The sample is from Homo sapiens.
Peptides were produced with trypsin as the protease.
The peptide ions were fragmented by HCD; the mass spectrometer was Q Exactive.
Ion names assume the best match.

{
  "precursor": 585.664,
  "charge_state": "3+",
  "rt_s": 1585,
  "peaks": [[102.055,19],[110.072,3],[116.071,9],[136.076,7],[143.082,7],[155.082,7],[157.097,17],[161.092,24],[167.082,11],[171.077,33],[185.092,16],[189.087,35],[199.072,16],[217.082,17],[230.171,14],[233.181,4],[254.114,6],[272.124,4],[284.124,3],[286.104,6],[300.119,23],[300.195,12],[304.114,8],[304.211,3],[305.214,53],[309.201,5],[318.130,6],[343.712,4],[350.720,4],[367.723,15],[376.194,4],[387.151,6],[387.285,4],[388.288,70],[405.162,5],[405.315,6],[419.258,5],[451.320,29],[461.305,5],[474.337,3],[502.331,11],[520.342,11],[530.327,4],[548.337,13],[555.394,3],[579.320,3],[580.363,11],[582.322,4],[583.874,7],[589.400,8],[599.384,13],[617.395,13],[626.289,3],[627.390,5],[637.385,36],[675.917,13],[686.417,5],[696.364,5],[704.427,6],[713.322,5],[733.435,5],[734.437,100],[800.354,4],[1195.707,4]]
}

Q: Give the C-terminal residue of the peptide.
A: Lysine (K).

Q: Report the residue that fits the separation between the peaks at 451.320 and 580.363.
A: Difference 129.043, in line with glutamate (E) (residue mass 129.043).

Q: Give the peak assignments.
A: {"immonium E": 102.055, "internal PG": 155.082, "internal SP-CO": 157.097, "a2": 161.092, "internal SP-H2O": 167.082, "b2-H2O": 171.077, "internal SP": 185.092, "b2": 189.087, "internal SE-H2O": 199.072, "internal SE": 217.082, "internal SPS-H2O": 254.114, "internal SPS": 272.124, "internal PGE": 284.124, "internal SES-H2O": 286.104, "b3-H2O": 300.119, "internal SES": 304.114, "intact tag": 305.214, "b3": 318.130, "y4²⁺": 367.723, "b4-H2O": 387.151, "b4": 405.162, "y1": 451.320, "internal SK[+304.2071]-H2O": 502.331, "internal SK[+304.2071]": 520.342, "y2": 580.363, "y5²⁺": 583.874, "internal PSK[+304.2071]-H2O": 599.384, "internal PSK[+304.2071]": 617.395, "y6²⁺": 627.390, "y3": 637.385, "y7²⁺": 675.917, "internal SPSK[+304.2071]": 704.427, "y4": 734.437}

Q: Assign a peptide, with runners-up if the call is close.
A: TSESPSK[+304.2071]PGEK[+304.2071] (99%)

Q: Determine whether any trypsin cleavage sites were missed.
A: No missed cleavages.

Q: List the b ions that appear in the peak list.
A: b2, b3 and b4.

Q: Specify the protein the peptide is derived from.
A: Isoform 5 of Calpastatin (CAST, P20810-5), residues 31 to 41.